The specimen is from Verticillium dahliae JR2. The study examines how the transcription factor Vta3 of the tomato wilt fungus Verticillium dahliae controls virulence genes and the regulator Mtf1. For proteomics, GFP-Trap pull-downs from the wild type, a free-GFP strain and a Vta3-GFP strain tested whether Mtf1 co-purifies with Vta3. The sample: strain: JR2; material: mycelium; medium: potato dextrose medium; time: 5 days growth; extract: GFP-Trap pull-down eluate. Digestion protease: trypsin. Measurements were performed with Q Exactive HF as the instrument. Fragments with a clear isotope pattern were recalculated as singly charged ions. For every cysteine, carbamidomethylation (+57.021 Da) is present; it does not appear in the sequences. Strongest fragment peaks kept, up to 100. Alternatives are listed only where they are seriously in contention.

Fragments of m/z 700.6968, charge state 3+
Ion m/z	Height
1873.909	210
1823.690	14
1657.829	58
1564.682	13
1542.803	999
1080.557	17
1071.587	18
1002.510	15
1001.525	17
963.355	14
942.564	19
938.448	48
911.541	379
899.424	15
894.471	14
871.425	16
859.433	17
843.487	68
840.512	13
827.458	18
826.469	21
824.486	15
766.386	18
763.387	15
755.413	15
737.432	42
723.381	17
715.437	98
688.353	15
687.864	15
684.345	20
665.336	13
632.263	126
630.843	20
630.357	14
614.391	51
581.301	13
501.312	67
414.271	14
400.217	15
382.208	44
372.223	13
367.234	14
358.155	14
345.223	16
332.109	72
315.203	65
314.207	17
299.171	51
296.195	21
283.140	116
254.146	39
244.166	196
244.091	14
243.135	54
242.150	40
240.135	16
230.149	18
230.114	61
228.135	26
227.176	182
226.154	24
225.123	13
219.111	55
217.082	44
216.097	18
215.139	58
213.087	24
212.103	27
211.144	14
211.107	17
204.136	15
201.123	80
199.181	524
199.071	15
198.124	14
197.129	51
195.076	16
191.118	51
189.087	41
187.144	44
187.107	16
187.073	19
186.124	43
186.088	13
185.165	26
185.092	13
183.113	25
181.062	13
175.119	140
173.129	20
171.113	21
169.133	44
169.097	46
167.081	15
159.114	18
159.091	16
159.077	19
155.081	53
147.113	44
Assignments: 175.119 y1, 840.512 y7, 911.541 y8, 630.843 y11^2, 687.864 y12^2, 723.381 y13^2, 1542.803 y14, 1657.829 y15, 1873.909 y17, 227.176 b2, 314.207 b3, 763.387 y14-NH3^2, 296.195 b3-H2O, 199.181 a2, 159.077 internal AD-CO, 169.097 internal PA, 171.113 internal GI, 173.129 internal LS-CO, 183.113 internal LS-H2O, 185.092 internal DP-CO, 186.088 internal AN, 187.073 internal AD, 189.087 internal SE-CO, 199.071 internal SE-H2O, 201.123 internal LS, 211.144 internal PL, 213.087 internal DP, 215.139 internal LE-CO, 217.082 internal SE, 225.123 internal LE-H2O, 243.135 internal LE, 283.140 internal PAN, 332.109 internal SED
Proposed peptide: LLSEDPANYADAPLEGIRR (prob. 99%)
Mods: none
Theoretical neutral mass: 2099.0647 Da
Matched intensity: 61%
From protein: 5-oxoprolinase (BJF96_g2680, A0A2J8EXZ9)
Neutral mass: 2099.069 Da